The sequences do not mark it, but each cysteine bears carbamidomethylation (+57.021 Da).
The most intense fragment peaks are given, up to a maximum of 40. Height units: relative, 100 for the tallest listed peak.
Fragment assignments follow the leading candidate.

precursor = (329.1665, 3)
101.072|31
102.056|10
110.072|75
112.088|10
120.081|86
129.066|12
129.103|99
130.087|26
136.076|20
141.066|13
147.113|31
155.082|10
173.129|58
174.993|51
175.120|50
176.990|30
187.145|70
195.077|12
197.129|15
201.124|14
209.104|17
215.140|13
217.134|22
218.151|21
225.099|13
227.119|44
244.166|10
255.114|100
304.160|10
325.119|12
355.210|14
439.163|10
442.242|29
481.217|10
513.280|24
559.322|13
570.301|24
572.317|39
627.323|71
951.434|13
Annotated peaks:
147.113: y1 +K
218.151: y2 +A
355.210: y3 +H
442.242: y4 +S
513.280: y5 +A
570.301: y6 +G
627.323: y7 +G
129.103: y1-H2O
130.087: y1-NH3
201.124: y2-NH3
195.077: b2-NH3
110.072: imm(H)
120.081: imm(F)
Match: NPFGGASHAK
Certainty: very high
Also possible: none in contention
PTMs: none; Chemical formula: C43H64N14O13; Precursor error: -0.1 ppm; Explained intensity: 43%; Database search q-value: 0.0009; Protein: Small ribosomal subunit protein uS12 (Rps23, P62267); Species: Mus musculus; Specificity: one end was not made by the enzyme; Residues the ladder does not order: N1-F3

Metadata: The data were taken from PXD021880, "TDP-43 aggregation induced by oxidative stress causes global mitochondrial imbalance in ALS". Species: Mus musculus. Digested with trypsin. The mass spectrometer used for acquisition was Q Exactive HF. Fragment peaks have been charge-reduced to 1+ wherever their charge could be determined.